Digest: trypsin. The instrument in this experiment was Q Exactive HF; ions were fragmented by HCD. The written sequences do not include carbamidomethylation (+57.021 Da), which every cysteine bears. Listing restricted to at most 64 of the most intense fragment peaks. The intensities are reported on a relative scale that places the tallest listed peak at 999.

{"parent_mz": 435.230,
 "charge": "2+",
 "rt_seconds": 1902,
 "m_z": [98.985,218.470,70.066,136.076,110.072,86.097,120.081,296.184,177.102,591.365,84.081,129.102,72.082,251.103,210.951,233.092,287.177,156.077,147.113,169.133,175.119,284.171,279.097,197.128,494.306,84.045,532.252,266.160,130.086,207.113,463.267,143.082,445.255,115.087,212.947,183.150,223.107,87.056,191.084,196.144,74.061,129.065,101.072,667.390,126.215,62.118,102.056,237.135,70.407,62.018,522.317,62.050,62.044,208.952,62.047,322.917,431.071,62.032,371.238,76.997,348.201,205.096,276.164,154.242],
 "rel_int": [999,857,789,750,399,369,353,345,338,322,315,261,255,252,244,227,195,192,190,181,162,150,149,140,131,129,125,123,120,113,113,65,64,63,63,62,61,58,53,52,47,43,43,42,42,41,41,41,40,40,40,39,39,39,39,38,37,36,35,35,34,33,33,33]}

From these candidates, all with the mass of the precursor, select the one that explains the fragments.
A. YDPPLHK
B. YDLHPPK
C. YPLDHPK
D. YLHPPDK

A fits best. Matching b and y ions: 6 for A, 4 for B, 1 for C and 1 for D.

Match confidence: very likely, 85%
Explained peaks:
y1 147.113
y2 284.171
y4 494.306
y5 591.365
y5^2 296.184
b2 279.097
y1-18 129.102
y1-17 130.086
y2-18 266.160
a2 251.103
int(PLH) 348.201
int(PPLH) 445.255
imm. P 70.066
imm. K-17 84.081
imm. L/I 86.097
imm. H 110.072
imm. Y 136.076